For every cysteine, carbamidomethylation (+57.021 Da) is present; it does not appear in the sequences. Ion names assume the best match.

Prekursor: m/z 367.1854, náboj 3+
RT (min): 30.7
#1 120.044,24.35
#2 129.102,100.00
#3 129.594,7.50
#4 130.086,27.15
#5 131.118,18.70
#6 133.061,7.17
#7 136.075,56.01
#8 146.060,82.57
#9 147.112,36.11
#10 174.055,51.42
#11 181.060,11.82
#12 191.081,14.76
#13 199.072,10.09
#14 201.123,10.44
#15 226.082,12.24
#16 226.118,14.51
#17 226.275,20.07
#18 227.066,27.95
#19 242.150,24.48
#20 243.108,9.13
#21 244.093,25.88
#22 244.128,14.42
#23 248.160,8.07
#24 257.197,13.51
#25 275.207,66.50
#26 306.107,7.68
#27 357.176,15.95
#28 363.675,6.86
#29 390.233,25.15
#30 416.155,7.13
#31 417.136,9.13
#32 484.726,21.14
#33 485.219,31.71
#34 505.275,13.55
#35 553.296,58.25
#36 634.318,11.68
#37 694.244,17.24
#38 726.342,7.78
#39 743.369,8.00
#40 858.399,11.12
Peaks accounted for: 147.112: y1+ | 275.207: y2+ | 390.233: y3+ | 553.296: y4+ | 743.369: y5+ | 858.399: y6+ | 242.150: b2+ | 357.176: b3+ | 129.102: y1-H2O+ | 130.086: y1-NH3+ | 257.197: y2-H2O+ | 129.594: y2-NH3++ | 726.342: y5-NH3+ | 363.675: y5-NH3++ | 484.726: y7-H2O++ | 485.219: y7-NH3++ | 244.093: int QD | 244.128: int DK | 306.107: int DW[Trp->Kynurenin] | 136.075: Imm-Y
Potential peptides: {"IQDW[Trp->Kynurenin]YDKK": "90%"}
PTMs: oxidation to kynurenine on W4
Elemental formula: C50H74N12O16
Error: -0.2 ppm
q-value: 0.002
Species: Homo sapiens

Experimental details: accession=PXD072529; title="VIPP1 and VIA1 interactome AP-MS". Organisms in this study: Synechocystis sp. PCC 6803 and Chlamydomonas reinhardtii. Sample conditions: extract: co-immunoprecipitation eluate, in-gel trypsin digest. Digestion protease: trypsin. Fragmentation used: HCD.